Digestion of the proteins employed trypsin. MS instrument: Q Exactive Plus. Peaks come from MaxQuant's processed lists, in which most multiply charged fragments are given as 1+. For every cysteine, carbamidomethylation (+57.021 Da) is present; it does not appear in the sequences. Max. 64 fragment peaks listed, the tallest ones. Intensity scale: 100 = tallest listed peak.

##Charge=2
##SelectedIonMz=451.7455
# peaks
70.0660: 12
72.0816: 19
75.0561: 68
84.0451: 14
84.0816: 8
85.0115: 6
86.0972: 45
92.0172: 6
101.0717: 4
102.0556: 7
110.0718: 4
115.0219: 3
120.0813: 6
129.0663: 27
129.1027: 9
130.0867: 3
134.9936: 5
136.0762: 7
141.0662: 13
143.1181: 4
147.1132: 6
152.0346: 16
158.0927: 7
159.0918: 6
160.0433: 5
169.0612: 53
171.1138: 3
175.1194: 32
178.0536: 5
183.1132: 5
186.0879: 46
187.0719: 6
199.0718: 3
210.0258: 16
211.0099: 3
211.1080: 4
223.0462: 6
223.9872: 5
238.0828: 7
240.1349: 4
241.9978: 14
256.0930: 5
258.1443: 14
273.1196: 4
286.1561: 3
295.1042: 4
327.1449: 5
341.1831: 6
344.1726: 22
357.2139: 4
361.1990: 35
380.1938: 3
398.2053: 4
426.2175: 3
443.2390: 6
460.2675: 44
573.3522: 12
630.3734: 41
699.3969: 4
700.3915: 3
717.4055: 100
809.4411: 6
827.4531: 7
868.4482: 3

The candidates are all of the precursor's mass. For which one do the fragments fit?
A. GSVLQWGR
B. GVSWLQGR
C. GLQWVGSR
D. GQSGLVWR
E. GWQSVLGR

Select D (GQSGLVWR).

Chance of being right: 0.99
Ion assignments: 175.1194 y(1) | 361.1990 y(2) | 460.2675 y(3) | 573.3522 y(4) | 630.3734 y(5) | 717.4055 y(6) | 186.0879 b(2) | 273.1196 b(3) | 344.1726 y(2)-NH3 | 699.3969 y(6)-H2O | 827.4531 y(7)-H2O | 169.0612 b(2)-NH3 | 256.0930 b(3)-NH3 | 158.0927 a(2) | 143.1181 internal-GL-CO | 171.1138 internal-GL | 240.1349 internal-SGL-H2O | 258.1443 internal-SGL | 286.1561 internal-VW | 357.2139 internal-SGLV | 72.0816 V immonium | 84.0451 Q-NH3 immonium | 86.0972 L/I immonium | 101.0717 Q immonium | 159.0918 W immonium